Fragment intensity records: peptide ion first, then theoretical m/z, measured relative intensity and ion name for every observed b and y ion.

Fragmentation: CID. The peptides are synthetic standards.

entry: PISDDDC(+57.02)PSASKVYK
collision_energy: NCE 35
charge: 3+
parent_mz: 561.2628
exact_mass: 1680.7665
mz_array: [205.1259, 211.1441, 269.1734, 298.1761, 310.1761, 312.6894, 348.2080, 391.7240, 409.2445, 413.2031, 440.2504, 520.2657, 528.2300, 537.3395, 577.7792, 624.3715, 635.2926, 637.2719, 643.2570, 686.8061, 692.8061, 695.4086, 736.3221, 768.3378, 782.4407, 792.8641, 803.2876, 879.4935, 987.3724, 1039.5240, 1058.4095, 1145.4415, 1154.5510, 1269.5780, 1273.5365]
intensity_array: [1, 4, 1, 1, 2, 1, 1, 1, 1, 2, 15, 12, 4, 1, 4, 3, 6, 1, 8, 1, 4, 4, 100, 2, 3, 14, 4, 9, 1, 1, 1, 1, 1, 1, 1]
ann: ["y3++", "b2", "y4++", "b3", "y2", "y5++", "y6++", "y7++", "y3", "b4", "y8++", "y9++", "b5", "y4", "y10++", "y5", "y11++", "b12++", "b6", "b13++", "y12++", "y6", "y13++", "b14++", "y7", "y14++", "b7", "y8", "b9", "y9", "b10", "b11", "y10", "y11", "b12"]

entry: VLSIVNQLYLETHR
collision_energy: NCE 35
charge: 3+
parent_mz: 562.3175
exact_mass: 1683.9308
mz_array: [175.1190, 207.1164, 213.1598, 271.6377, 300.1918, 312.1779, 328.1797, 409.7114, 413.2256, 413.2758, 466.2534, 512.3442, 530.2827, 542.2681, 587.3042, 626.3872, 636.8384, 655.3522, 693.3804, 736.8964, 754.4457, 793.4385, 818.4155, 867.5298, 931.4996, 1030.5931, 1059.5582, 1143.6772, 1173.6011]
intensity_array: [1, 1, 6, 1, 1, 1, 1, 1, 1, 1, 1, 1, 1, 1, 4, 1, 7, 1, 5, 100, 1, 5, 1, 1, 1, 1, 1, 1, 1]
ann: ["y1", "y3++", "b2", "y4++", "b3", "y2", "y5++", "y6++", "y3", "b4", "y7++", "b5", "y8++", "y4", "y9++", "b6", "y10++", "y5", "y11++", "y12++", "b7", "y13++", "y6", "b8", "y7", "b9", "y8", "b10", "y9"]

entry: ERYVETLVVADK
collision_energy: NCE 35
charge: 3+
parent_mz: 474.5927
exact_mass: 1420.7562
mz_array: [147.1128, 167.0921, 216.6263, 225.1108, 262.1397, 266.1605, 274.6450, 286.1510, 322.7025, 333.1768, 339.1663, 373.2263, 389.6901, 432.2453, 437.7477, 446.2322, 449.2143, 495.7664, 531.3137, 545.3006, 548.2827, 580.8192, 638.3326, 644.3978, 646.8641, 677.3253, 745.4454, 778.3730, 874.4880, 891.4570, 973.5565, 990.5255]
intensity_array: [11, 1, 4, 1, 5, 12, 1, 7, 8, 22, 9, 17, 25, 85, 63, 55, 4, 52, 100, 19, 4, 7, 18, 12, 8, 10, 11, 11, 3, 10, 2, 1]
ann: ["y1", "y3++", "y4++", "b3++", "y2", "y5++", "b4++", "b2", "y6++", "y3", "b5++", "y7++", "b6++", "y4", "y8++", "b7++", "b3", "b8++", "y5", "b9++", "b4", "b10++", "b11++", "y6", "y11++", "b5", "y7", "b6", "y8", "b7", "y9", "b8"]

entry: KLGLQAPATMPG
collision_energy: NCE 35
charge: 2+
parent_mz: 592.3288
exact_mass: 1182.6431
mz_array: [173.0921, 242.1863, 299.2078, 304.1326, 306.1974, 390.2423, 405.1802, 412.2918, 440.7662, 476.2173, 506.2864, 540.3504, 554.8128, 573.2701, 611.3875, 644.3073, 708.4403, 772.3658, 779.4774, 880.5251, 885.4499, 942.4713, 1011.5656, 1055.5554, 1108.6183]
intensity_array: [14, 1, 1, 4, 1, 1, 1, 2, 1, 1, 10, 5, 10, 7, 7, 3, 1, 1, 3, 9, 1, 1, 100, 1, 1]
ann: ["y2", "b2", "b3", "y3", "b6++", "b8++", "y4", "b4", "b9++", "y5", "b10++", "b5", "b11++", "y6", "b6", "y7", "b7", "y8", "b8", "b9", "y9", "y10", "b10", "y11", "b11"]

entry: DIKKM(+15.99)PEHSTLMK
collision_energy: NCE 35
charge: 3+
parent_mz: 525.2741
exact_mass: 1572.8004
mz_array: [147.1128, 179.1103, 196.1223, 229.1183, 243.1577, 278.1533, 290.1622, 357.2133, 365.2018, 391.2374, 423.2129, 429.7231, 485.3082, 492.2850, 498.2526, 541.7686, 545.2570, 579.3171, 592.2924, 609.3045, 632.3436, 648.8345, 673.3520, 714.3547, 716.3760, 729.3964, 729.8940, 845.4186, 858.4390, 942.4713, 995.4979, 1082.5299, 1089.5067, 1183.5776, 1217.6017, 1458.7808]
intensity_array: [1, 1, 1, 7, 3, 2, 2, 8, 3, 5, 8, 7, 13, 39, 81, 10, 26, 11, 15, 48, 20, 21, 100, 51, 6, 7, 7, 1, 2, 1, 1, 1, 2, 1, 1, 1]
ann: ["y1", "b3++", "y3++", "b2", "b4++", "y2", "y5++", "b3", "b6++", "y3", "y7++", "b7++", "b4", "y4", "b8++", "b9++", "y9++", "y5", "b10++", "y10++", "b5", "b11++", "y11++", "b12++", "y6", "b6", "y12++", "y7", "b7", "y8", "b8", "b9", "y9", "b10", "y10", "y12"]

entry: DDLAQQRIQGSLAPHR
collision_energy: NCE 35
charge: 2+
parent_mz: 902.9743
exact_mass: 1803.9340
mz_array: [312.1779, 344.1452, 409.2306, 415.1823, 470.7460, 480.2677, 489.7776, 543.2409, 563.2860, 567.8282, 593.3518, 606.8020, 631.8574, 663.3441, 671.2995, 680.3839, 695.8867, 731.4053, 737.4053, 747.3890, 787.9473, 815.9185, 827.4006, 845.4608, 865.4639, 940.4847, 978.5479, 1068.5432, 1125.5647, 1134.6490, 1212.5967, 1262.7076, 1325.6808, 1390.7662, 1396.7179, 1461.8033, 1493.7706, 1574.8873, 1630.8296]
intensity_array: [1, 1, 3, 1, 1, 1, 1, 1, 1, 1, 1, 1, 1, 1, 1, 1, 2, 2, 2, 1, 100, 2, 2, 45, 2, 1, 3, 1, 1, 1, 1, 1, 1, 1, 6, 1, 1, 1, 6]
ann: ["y2", "b3", "y3", "b4", "b8++", "y4", "y9++", "b5", "b10++", "y10++", "y5", "b11++", "y11++", "b12++", "b6", "y6", "y12++", "y13++", "y7", "b14++", "y14++", "b15++", "b7", "y15++", "y8", "b8", "y9", "b9", "b10", "y10", "b11", "y11", "b12", "y12", "b13", "y13", "b14", "y14", "b15"]

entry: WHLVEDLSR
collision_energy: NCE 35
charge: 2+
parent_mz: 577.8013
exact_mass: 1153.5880
mz_array: [175.1190, 262.1510, 310.1559, 324.1455, 333.1739, 375.2350, 416.2322, 437.2296, 447.2294, 484.7616, 490.2620, 536.2980, 619.3046, 665.3406, 718.3730, 780.3675, 831.4570, 893.4516, 968.5160, 980.4836]
intensity_array: [3, 4, 1, 59, 1, 14, 1, 24, 2, 30, 7, 8, 14, 3, 38, 11, 100, 3, 2, 6]
ann: ["y1", "y2", "y5++", "b2", "b5++", "y3", "y7++", "b3", "b7++", "y8++", "y4", "b4", "y5", "b5", "y6", "b6", "y7", "b7", "y8", "b8"]

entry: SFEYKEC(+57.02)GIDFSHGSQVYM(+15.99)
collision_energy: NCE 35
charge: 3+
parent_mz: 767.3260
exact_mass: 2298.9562
mz_array: [235.1077, 329.1166, 364.1503, 419.1816, 428.1850, 472.6945, 501.2053, 527.2136, 536.2318, 556.2436, 557.7473, 593.7453, 615.2608, 643.2756, 650.2874, 655.3086, 688.7950, 700.2971, 732.3110, 758.8134, 784.3512, 800.8405, 823.3347, 829.3512, 837.3560, 872.8672, 887.3822, 924.3880, 968.9138, 1001.4033, 1071.4564, 1106.9694, 1114.4874, 1186.4834, 1229.5143, 1299.5674, 1356.5889, 1376.5828, 1463.6147, 1600.6737, 1744.7272]
intensity_array: [2, 100, 2, 5, 21, 2, 2, 4, 3, 8, 6, 3, 9, 4, 4, 5, 5, 8, 6, 19, 3, 5, 2, 2, 2, 24, 6, 7, 8, 5, 4, 1, 13, 5, 3, 2, 1, 1, 1, 1, 1]
ann: ["b2", "y2", "b3", "y7++", "y3", "b7++", "b8++", "b4", "y9++", "y4", "b9++", "y10++", "b10++", "y5", "y11++", "b5", "b11++", "y6", "b12++", "y13++", "b6", "b13++", "y14++", "b14++", "y7", "b15++", "y15++", "y8", "y16++", "b8", "y9", "y18++", "b9", "y10", "b10", "y11", "y12", "b11", "b12", "b13", "b15"]

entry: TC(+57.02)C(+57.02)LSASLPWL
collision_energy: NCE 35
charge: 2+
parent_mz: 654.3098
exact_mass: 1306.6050
mz_array: [262.0856, 318.1812, 415.2340, 422.1162, 528.3181, 535.2003, 615.3501, 622.2324, 686.3872, 693.2695, 773.4192, 780.3015, 893.3856, 990.4383, 1046.5339, 1176.5176]
intensity_array: [2, 4, 95, 4, 29, 7, 24, 15, 9, 15, 8, 19, 100, 4, 8, 3]
ann: ["b2", "y2", "y3", "b3", "y4", "b4", "y5", "b5", "y6", "b6", "y7", "b7", "b8", "b9", "y9", "b10"]